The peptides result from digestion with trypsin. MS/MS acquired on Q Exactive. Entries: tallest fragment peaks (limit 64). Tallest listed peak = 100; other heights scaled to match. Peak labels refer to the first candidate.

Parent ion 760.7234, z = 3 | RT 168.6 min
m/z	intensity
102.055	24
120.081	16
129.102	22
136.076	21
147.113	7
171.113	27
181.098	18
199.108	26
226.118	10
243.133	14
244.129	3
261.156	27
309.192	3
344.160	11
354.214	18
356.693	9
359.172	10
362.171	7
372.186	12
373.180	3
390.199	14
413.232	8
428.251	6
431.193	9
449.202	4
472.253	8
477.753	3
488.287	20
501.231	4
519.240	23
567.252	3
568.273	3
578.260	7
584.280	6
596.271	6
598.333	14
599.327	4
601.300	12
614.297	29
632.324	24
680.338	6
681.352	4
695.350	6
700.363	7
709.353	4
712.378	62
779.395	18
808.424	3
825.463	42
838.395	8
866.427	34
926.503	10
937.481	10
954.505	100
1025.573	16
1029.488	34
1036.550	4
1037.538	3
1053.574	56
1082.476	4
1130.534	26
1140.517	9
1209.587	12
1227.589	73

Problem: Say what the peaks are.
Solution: 102.055: immonium E, 120.081: immonium F, 129.102: y1-H2O, 136.076: immonium Y, 147.113: y1, 171.113: PT-CO internal, 181.098: PT-H2O internal, 199.108: PT internal, 226.118: GPA internal, 243.133: LE internal, 244.129: y2-NH3, 261.156: y2, 344.160: PTY-H2O internal, 354.214: b4, 356.693: b7^2, 359.172: PFN internal, 362.171: PTY internal, 372.186: y3-H2O, 390.199: y3, 413.232: b8^2, 449.202: PTYS internal, 472.253: PFNL internal, 477.753: b9^2, 501.231: y4-H2O, 519.240: y4, 596.271: PTYSF internal, 598.333: b6, 601.300: PFNLE internal, 614.297: y10^2, 632.324: y5, 695.350: b7-NH3, 700.363: PFNLEV internal, 709.353: PTYSFL internal, 712.378: b7, 779.395: y6, 825.463: b8, 866.427: y7, 926.503: a9, 937.481: b9-NH3, 954.505: b9, 1025.573: a10, 1029.488: y8, 1036.550: b10-NH3, 1053.574: b10, 1130.534: y9, 1209.587: y10-H2O, 1227.589: y10

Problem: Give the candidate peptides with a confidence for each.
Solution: KGPAPFNLEVPTYSFLEENK (0.99)